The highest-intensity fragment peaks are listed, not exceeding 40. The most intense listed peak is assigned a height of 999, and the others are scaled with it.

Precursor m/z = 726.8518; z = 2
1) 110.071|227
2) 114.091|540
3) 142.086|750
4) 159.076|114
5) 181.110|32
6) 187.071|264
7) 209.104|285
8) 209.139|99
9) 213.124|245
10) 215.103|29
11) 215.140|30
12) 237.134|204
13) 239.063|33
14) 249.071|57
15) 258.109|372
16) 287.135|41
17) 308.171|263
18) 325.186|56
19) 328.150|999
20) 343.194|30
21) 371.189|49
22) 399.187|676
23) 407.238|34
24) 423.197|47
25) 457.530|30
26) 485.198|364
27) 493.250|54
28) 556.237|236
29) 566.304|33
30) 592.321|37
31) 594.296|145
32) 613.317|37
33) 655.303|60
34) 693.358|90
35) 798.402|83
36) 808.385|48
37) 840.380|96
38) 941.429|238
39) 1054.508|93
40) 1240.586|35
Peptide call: [+42.0106]-VADALTNAVAHVDD
How sure: very high, 99%
Mods: acetylation on the N-terminus
Chemical formula: C61H97N17O24
Taxon: Homo sapiens
Fragment assignments: 110.071 is immonium H; 114.091 is a1; 142.086 is b1; 159.076 is internal AD-CO; 181.110 is internal AH-CO; 187.071 is internal AD; 209.104 is internal AH; 209.139 is internal HV-CO; 213.124 is b2; 215.103 is internal VD; 215.140 is internal LT; 237.134 is internal HV; 249.071 is y2; 258.109 is internal ADA; 287.135 is internal TNA; 308.171 is internal VAH; 328.150 is b3; 371.189 is a4; 399.187 is b4; 407.238 is internal VAHV; 423.197 is internal AHVD; 485.198 is y4; 556.237 is y5; 613.317 is b6; 655.303 is y6; 798.402 is b8; 840.380 is y8; 941.429 is y9; 1054.508 is y10; 1240.586 is y12

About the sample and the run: This sample is of Homo sapiens origin. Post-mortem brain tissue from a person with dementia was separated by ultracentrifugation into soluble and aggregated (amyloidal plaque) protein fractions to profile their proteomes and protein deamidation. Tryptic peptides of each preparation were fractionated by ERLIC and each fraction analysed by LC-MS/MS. Recorded for this sample: run type: fraction series; material: post-mortem brain tissue; clinical group: dementia; fraction: ERLIC fraction 18. Ion dissociation was performed by HCD.